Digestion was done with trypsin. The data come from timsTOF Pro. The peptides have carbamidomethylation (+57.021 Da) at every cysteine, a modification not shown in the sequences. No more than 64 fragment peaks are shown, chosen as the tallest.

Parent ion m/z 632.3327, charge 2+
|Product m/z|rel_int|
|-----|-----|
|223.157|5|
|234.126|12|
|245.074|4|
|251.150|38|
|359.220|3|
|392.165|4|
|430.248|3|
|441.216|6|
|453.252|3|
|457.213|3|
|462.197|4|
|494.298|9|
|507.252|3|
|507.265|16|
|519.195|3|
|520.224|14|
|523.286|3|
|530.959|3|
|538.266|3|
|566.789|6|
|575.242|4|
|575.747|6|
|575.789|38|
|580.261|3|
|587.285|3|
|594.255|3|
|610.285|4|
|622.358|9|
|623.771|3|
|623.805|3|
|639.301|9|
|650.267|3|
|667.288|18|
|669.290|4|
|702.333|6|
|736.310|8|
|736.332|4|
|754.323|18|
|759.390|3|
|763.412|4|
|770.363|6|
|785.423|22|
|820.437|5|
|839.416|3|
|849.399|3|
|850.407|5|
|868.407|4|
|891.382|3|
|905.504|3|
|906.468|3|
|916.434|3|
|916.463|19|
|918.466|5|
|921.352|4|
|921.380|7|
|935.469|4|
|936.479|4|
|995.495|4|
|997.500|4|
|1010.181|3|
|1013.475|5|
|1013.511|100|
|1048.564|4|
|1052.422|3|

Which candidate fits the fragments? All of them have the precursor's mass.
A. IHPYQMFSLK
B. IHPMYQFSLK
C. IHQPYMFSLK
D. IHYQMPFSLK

Option B, IHPMYQFSLK. b and y ions that find a matching peak: 7 for A, 9 for B, 6 for C and 6 for D.

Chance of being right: 99%
What each peak is:
  223.157 a2
  251.150 b2
  392.165 int. PMY
  494.298 y4
  507.265 y8++
  520.224 int. PMYQ
  566.789 y9-H2O++
  575.789 y9++
  622.358 y5
  667.288 int. PMYQF
  754.323 int. PMYQFS
  770.363 b6
  785.423 y6
  916.463 y7
  995.495 y8-H2O
  1013.511 y8